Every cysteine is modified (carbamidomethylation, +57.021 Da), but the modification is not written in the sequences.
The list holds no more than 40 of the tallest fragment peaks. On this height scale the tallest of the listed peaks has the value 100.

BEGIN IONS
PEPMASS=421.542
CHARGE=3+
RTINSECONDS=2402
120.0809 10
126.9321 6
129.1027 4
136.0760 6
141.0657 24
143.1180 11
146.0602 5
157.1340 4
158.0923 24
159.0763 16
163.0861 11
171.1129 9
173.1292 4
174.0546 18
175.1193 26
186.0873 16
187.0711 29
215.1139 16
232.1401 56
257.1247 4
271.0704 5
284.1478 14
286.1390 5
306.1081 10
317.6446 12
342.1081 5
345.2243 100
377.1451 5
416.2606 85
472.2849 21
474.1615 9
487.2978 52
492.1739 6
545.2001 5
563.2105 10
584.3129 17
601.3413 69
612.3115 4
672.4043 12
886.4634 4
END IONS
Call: ADW(+3.99)DAVNAAIGR, probability 0.45 or ADW(+3.99)DAVNAALGR, probability 0.45
Neutral mass: 1261.604 Da
Annotation for the leading candidate: internal AV-28 (143.12), y1-17 (158.09), a2 (159.08), internal AV (171.11), y1 (175.12), internal NA (186.09), b2 (187.07), y2-17 (215.11), y2 (232.14), internal NAA (257.12), internal DAV (286.14), internal DW(+3.99) (306.11), y3 (345.22), b3 (377.15), y4 (416.26), b4-18 (474.16), y5 (487.30), b4 (492.17), b5-18 (545.20), b5 (563.21), y6-17 (584.31), y6 (601.34)

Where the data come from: Proteins were cut into peptides with trypsin. Acquired with HCD fragmentation.